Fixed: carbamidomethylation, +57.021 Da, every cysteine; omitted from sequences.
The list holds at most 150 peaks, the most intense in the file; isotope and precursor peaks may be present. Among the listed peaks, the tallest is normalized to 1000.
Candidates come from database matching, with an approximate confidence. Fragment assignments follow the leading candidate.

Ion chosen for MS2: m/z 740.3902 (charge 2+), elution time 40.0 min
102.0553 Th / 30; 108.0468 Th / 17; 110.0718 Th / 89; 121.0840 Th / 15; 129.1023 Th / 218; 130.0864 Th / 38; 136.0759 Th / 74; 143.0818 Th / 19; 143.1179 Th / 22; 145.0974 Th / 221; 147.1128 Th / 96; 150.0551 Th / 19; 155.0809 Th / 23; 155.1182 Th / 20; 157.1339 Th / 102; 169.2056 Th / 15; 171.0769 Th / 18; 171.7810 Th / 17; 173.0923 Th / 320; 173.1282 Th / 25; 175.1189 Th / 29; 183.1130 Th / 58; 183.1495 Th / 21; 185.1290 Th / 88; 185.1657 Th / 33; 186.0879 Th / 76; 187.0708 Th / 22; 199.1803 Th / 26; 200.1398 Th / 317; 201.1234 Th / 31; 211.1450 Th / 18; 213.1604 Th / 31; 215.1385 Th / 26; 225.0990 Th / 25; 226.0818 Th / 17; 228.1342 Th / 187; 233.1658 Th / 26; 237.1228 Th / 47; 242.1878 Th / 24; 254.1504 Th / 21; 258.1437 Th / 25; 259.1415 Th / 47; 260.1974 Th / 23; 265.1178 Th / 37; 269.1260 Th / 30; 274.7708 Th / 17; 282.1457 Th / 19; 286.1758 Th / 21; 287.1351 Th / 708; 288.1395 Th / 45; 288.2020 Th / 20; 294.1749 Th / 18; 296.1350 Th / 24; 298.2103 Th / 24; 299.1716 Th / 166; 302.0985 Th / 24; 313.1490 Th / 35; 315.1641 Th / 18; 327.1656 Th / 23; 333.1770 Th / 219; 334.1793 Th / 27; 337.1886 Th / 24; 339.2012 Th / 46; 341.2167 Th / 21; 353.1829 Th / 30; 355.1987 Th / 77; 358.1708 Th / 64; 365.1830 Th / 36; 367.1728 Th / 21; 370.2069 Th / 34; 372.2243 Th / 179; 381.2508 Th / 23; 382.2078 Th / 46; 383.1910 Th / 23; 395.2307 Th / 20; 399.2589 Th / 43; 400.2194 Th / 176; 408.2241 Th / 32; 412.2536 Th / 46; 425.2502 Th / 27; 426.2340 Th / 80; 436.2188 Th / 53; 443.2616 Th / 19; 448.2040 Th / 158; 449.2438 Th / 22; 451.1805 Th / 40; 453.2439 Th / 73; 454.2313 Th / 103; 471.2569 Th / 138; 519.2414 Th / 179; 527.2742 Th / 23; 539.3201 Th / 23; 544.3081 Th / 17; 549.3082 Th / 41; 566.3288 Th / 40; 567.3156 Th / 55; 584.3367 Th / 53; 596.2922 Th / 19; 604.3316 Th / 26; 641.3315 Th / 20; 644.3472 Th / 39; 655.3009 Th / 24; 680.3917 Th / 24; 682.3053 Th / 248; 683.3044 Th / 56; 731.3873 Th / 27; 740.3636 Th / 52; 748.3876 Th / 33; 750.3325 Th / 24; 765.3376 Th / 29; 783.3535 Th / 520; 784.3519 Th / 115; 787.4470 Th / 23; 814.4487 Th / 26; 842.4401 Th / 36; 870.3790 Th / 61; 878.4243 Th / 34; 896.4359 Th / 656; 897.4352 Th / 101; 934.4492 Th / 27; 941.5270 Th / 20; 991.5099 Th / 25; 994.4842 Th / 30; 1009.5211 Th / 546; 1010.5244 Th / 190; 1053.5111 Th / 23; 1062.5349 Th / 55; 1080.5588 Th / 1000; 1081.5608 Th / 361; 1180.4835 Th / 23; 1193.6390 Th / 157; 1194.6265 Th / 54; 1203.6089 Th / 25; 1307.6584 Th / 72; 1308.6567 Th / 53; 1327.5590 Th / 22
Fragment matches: 102.0553: imm(E); 129.1023: y1-H2O; 130.0864: y1-NH3; 136.0759: imm(Y); 145.0974: a2; 147.1128: y1; 155.0809: b2-H2O; 157.1339: int. IA-CO; 173.0923: b2; 185.1290: int. IA; 186.0879: int. AN; 187.0708: int. AD; 200.1398: int. NI-CO; 215.1385: int. LT; 228.1342: int. NI; 237.1228: int. TY-CO; 258.1437: y2-H2O; 259.1415: a3; 265.1178: int. TY; 269.1260: b3-H2O; 287.1351: b3; 288.1395: b3 iso1; 298.2103: int. IAL; 299.1716: int. ANI; 302.0985: int. DGE; 315.1641: y3-H2O; 333.1770: y3; 334.1793: y3 iso1; 370.2069: int. ANIA; 372.2243: a4; 382.2078: b4-H2O; 383.1910: b4-NH3; 399.2589: int. ALLT; 400.2194: b4; 412.2536: int. NIAL; 443.2616: a5; 448.2040: y4; 451.1805: int. TYAD; 453.2439: b5-H2O; 454.2313: b5-NH3; 471.2569: b5; 519.2414: y5; 566.3288: b6-H2O; 567.3156: b6-NH3; 584.3367: b6; 680.3917: b7-NH3; 682.3053: y6; 683.3044: y6 iso1; 731.3873: precursor-H2O(2+); 765.3376: y7-H2O; 783.3535: y7; 784.3519: y7 iso1; 878.4243: y8-H2O; 896.4359: y8; 897.4352: y8 iso1; 991.5099: y9-H2O; 1009.5211: y9; 1010.5244: y9 iso1; 1080.5588: y10; 1081.5608: y10 iso1; 1193.6390: y11
Candidate: TANIALLTYADGEK (very high)
Modified residues: none; Mass error: +2.8 ppm; Explained intensity: 79%; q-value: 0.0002; Source protein: Large ribosomal subunit protein uL2 (rplB, B0MGU0); Species: Anaerostipes caccae

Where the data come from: The study's record names Anaerostipes caccae and Pseudoramibacter alactolyticus. Conditions of this sample: material: cells; time: mid-exponential phase. For digestion, trypsin was used. Precursors were fragmented using HCD; instrument: Q Exactive.